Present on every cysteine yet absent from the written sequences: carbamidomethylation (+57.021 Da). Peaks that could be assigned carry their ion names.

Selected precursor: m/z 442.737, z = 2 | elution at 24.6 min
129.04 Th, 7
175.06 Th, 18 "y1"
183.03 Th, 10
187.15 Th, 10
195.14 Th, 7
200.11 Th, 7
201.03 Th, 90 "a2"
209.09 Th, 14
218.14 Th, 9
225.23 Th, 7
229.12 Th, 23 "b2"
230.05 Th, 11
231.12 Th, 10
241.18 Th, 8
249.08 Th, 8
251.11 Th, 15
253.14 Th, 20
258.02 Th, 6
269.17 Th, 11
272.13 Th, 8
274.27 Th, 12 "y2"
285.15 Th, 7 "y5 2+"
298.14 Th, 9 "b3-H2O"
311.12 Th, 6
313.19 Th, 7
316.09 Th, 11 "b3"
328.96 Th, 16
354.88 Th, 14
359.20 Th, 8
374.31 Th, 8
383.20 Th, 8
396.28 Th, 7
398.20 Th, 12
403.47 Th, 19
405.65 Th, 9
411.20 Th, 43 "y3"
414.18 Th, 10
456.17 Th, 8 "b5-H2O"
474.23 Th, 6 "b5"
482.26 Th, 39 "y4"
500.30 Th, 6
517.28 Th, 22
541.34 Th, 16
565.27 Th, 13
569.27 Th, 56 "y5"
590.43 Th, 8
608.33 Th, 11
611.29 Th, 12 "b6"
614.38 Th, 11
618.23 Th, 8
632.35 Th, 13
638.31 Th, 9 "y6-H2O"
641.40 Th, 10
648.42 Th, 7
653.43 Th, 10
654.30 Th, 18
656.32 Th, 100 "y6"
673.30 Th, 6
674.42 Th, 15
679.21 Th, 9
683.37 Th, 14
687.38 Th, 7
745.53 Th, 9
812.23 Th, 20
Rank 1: DLSSAHVR
Assignment confidence: almost certain, 99%
Runners-up: none found
Calculated monoisotopic mass: 883.4512 Da
Backbone bonds with an ion: 6 of 7
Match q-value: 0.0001
Residues whose order the peaks leave open: D1-L2

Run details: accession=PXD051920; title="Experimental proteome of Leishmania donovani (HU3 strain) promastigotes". The sample was taken from Leishmania donovani. Recorded for this sample: strain: HU3; material: promastigote cells; time: mid-logarithmic growth phase; medium: RPMI with 10% fetal bovine serum and hemin. The sample was digested using trypsin. Run on LTQ Orbitrap Velos. Expect fragment mass errors of up to 0.5 m/z.